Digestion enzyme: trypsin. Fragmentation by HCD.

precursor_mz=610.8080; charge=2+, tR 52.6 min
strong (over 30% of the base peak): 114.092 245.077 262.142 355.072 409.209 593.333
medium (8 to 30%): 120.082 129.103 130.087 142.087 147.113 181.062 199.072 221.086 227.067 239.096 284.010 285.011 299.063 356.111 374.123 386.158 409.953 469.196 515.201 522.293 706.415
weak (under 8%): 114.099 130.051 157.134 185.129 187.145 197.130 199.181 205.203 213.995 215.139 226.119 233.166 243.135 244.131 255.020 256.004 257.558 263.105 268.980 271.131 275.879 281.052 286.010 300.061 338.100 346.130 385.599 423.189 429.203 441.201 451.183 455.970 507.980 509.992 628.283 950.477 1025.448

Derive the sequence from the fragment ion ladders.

A neutral mass of 1219.601 Da follows from the precursor at m/z 610.8080 with charge 2+.

y-ion series, C-terminus onward, starting at 19.018 (water plus a proton):
y1 147.113: +128.095 = K
y2 262.142: +115.029 = D
y3 409.209: +147.067 = F
y4 522.293: +113.084 = L/I
y5 593.333: +71.040 = A
y6 706.415: +113.082 = L/I
y8 950.477: +244.062 = a gap, perhaps D + E
Last y ion to whole peptide (MH+): 270.13 = a gap, perhaps N + R

b series, read from the N-terminus, starting from a proton (1.007):
b1 142.087: +141.080 = V with the terminal +42.01
b2 271.131: +129.044 = E
b3 386.158: +115.027 = D
b4 515.201: +129.043 = E
b5 628.283: +113.082 = L/I

[+42.0106]-VEDELALFDK matches; calculated mass 1219.597 Da. The ladders do not distinguish L from I.

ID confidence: high
Identified fragments: 409.209: y3; 593.333: y5; 262.142: y2; 114.092: a1; 245.077: int ED; 227.067: int ED-H2O; 522.293: y4; 147.113: y1; 142.087: b1; 356.111: int EDE-H2O; 706.415: y6; 130.087: y1-NH3; 129.103: y1-H2O; 515.201: b4; 120.082: imm F; 386.158: b3; 374.123: int EDE; 628.283: b5; 243.135: a2; 244.131: y2-H2O; 157.134: int LA-CO; 950.477: y8; 271.131: b2; 263.105: int FD; 429.203: int DELA; 185.129: int LA